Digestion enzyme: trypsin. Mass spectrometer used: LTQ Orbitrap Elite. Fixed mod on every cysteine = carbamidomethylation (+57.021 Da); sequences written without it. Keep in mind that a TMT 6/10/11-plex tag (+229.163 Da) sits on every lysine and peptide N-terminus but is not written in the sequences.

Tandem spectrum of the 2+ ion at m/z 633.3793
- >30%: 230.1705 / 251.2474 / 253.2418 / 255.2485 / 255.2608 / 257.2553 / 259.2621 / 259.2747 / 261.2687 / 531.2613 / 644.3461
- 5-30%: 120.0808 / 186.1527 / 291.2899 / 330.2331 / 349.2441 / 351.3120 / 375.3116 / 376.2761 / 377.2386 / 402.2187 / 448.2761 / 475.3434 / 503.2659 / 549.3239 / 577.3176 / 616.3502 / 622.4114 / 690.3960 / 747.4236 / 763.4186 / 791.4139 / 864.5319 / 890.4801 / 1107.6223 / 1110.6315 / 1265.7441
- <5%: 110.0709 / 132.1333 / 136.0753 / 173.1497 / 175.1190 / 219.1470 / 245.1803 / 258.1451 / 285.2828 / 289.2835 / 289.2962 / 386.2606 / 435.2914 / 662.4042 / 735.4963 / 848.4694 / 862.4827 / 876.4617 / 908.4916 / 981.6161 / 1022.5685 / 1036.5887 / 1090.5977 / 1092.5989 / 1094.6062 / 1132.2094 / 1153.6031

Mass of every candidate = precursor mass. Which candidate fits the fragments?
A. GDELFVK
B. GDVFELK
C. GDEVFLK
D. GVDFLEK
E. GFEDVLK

(A)

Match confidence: very high, 99%
Assignments: 230.1705 (whole tag), 531.2613 (b(3)), 644.3461 (b(4)), 791.4139 (b(5)), 376.2761 (y(1)), 402.2187 (b(2)), 475.3434 (y(2)), 763.4186 (a(5)), 622.4114 (y(3)), 503.2659 (a(3)), 616.3502 (a(4)), 1265.7441 (p), 890.4801 (b(6)), 864.5319 (y(5)), 120.0808 (Imm-F), 735.4963 (y(4)), 862.4827 (a(6))